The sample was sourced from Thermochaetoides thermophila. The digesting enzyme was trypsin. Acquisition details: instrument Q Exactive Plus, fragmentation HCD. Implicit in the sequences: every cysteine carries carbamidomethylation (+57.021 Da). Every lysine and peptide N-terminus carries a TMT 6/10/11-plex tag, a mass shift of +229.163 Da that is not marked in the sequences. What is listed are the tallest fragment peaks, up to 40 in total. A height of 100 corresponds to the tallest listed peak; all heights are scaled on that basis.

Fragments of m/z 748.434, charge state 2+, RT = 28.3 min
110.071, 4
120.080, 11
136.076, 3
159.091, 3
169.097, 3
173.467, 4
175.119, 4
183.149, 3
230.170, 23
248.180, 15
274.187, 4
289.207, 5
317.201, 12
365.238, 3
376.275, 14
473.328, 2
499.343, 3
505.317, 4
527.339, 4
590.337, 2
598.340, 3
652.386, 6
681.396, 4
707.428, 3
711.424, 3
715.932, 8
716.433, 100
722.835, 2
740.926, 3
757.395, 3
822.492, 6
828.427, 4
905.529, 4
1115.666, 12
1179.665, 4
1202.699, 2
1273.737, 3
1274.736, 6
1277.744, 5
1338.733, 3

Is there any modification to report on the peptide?
Yes, the peptide has oxidation on M4.

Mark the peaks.
376.275 [y1 +K], 505.317 [y2 +E], 652.386 [y3 +F], 822.492 [y5 +GI], 1179.665 [y8 +PLM(ox)], 590.337 [y8^2], 317.201 [b1 +S], 527.339 [b3 +PL], 905.529 [y6-CH4SO], 1115.666 [y8-CH4SO], 289.207 [a1], 499.343 [a3], 716.433 [precursor-CH4SO^2], 120.080 [F immonium], 230.170 [cleaved tag]

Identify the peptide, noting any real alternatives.
SPLM(ox)GIFEK - 0.99

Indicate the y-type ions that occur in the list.
y1, y2, y3, y5 and y8.